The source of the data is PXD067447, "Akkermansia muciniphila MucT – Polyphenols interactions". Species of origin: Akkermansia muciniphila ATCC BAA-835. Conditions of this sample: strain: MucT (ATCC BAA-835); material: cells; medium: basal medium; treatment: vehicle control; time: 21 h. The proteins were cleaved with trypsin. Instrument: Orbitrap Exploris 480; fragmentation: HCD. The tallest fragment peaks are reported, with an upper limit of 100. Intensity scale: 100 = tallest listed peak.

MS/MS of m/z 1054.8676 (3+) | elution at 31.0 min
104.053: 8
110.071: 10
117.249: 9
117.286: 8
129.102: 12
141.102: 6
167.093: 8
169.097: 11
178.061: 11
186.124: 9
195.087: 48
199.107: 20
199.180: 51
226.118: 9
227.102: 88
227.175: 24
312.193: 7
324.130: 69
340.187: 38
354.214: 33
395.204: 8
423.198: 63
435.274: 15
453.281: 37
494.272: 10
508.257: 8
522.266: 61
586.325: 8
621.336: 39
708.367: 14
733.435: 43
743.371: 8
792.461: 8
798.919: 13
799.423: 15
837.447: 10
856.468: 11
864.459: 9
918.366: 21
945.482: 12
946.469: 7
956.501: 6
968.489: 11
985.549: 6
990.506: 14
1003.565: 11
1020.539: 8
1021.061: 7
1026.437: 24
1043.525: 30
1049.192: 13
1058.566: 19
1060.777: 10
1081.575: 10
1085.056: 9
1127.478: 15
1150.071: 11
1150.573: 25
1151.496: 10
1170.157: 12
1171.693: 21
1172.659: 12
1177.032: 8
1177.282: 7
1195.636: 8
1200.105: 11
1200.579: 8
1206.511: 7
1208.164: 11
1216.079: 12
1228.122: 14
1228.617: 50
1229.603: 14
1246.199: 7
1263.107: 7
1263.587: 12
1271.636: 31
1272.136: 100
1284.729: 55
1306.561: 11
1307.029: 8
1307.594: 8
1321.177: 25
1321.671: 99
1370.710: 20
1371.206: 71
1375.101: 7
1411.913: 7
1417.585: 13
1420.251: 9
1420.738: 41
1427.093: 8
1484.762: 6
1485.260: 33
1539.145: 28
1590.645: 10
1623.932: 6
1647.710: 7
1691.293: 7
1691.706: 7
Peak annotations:
733.435 y(6)
798.919 y(13)^2
1150.071 y(19)^2
1228.122 y(21)^2
1271.636 y(22)^2
1321.177 y(23)^2
1370.710 y(24)^2
1420.251 y(25)^2
1484.762 y(26)^2
195.087 b(2)
324.130 b(3)
423.198 b(4)
522.266 b(5)
621.336 b(6)
708.367 b(7)
864.459 b(9)
494.272 y(8)-NH3^2
1263.107 y(22)-NH3^2
167.093 a(2)
395.204 a(4)
1049.192 p-NH3^3
104.053 immonium M
110.071 immonium H
799.423 y(13)^2+i
1150.573 y(19)^2+i
Best hit: GHEVVVSGVMEQAKDNYAMLRDPVKSFR, probability 90%
Precursor mass error: +1.9 ppm
Share of listed intensity explained: 29%
From protein: Transcription termination factor Rho (rho, B2UR37)
Residues: 105-132
Taxon: Akkermansia muciniphila
Measured neutral mass: 3161.581 Da
Residues whose order the peaks leave open: G1-H2, G8-V9, M10-D15, N16-D22, P23-R28